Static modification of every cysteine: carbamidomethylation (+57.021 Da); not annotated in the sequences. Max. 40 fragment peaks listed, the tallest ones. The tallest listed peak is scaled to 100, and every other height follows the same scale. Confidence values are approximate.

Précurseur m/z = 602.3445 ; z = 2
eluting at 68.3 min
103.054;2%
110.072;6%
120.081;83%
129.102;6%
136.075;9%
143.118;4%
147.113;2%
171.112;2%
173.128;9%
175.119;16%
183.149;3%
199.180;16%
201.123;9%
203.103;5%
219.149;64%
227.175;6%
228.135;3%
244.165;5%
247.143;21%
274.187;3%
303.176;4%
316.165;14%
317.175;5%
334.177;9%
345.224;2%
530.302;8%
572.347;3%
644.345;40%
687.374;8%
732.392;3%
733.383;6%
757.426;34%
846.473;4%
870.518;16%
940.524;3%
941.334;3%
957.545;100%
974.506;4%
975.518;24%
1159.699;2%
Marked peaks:
y1	175.119
y2	303.176
y4	530.302
y5	644.345
y6	757.426
y7	870.518
y8	957.545
b2	247.143
b3	334.177
y8-NH3	940.524
b3-H2O	316.165
a2	219.149
internal-SL-CO	173.128
internal-LL-CO	199.180
internal-SL	201.123
internal-LL	227.175
internal-LN	228.135
imm F	120.081
Shortlist: {"FVSLLNNLQR": 0.99}
Modified residues: none
Calculated monoisotopic mass: 1202.6772 Da
Mass error: -2.2 ppm
Bond coverage: 7 of 9
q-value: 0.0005
Observed mass: 1202.674 Da

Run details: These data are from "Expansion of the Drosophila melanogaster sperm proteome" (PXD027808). Species of origin: Drosophila melanogaster. Recorded for this sample: strain: w1118; material: sperm from seminal vesicles; time: 7 days old; medium: cornmeal medium. Protein digestion was performed with trypsin. Analysis was carried out on Q Exactive.